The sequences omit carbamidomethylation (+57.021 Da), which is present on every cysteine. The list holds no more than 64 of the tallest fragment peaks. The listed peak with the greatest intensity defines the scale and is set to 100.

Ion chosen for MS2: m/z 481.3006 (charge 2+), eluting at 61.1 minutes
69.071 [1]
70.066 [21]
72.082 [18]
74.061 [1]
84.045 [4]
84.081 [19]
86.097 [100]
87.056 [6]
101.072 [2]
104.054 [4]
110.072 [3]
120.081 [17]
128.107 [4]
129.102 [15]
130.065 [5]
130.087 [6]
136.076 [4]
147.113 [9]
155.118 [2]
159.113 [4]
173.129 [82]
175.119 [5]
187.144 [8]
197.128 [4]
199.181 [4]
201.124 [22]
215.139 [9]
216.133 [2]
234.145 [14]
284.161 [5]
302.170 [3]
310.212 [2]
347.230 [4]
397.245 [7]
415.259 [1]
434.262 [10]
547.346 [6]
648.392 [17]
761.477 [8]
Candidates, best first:
#1 SLITLSLSK, 0.99
Formula: C43H80N10O14
Backbone bonds with an ion: 7 of 8
Precursor neutral mass: 960.587 Da
Order not shown by the fragments: S1-L2
Peak labels: 147.113 [y1] | 234.145 [y2] | 347.230 [y3] | 434.262 [y4] | 547.346 [y5] | 648.392 [y6] | 761.477 [y7] | 201.124 [b2] | 415.259 [b4] | 129.102 [y1-H2O] | 130.087 [y1-NH3] | 216.133 [y2-H2O] | 397.245 [b4-H2O] | 173.129 [a2] | 187.144 [internal-IT-CO] | 197.128 [internal-IT-H2O] | 215.139 [internal-IT] | 284.161 [internal-TLS-H2O] | 302.170 [internal-TLS] | 74.061 [immonium T] | 84.081 [immonium K-NH3] | 86.097 [immonium L/I]

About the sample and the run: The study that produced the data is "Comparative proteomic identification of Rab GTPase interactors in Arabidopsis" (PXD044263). Sample organism: Arabidopsis thaliana. Sample details: strain: Col-0; material: roots; treatment: naphthyl acetic acid; dose: 5 µM; time: 3 days after treatment (17 days growth); medium: 0.3x Murashige and Skoog, 1% sucrose, liquid; extract: anti-GFP co-immunoprecipitation of crosslinked microsomes. The proteins underwent trypsin digestion. Mass spectrometer used: Q Exactive.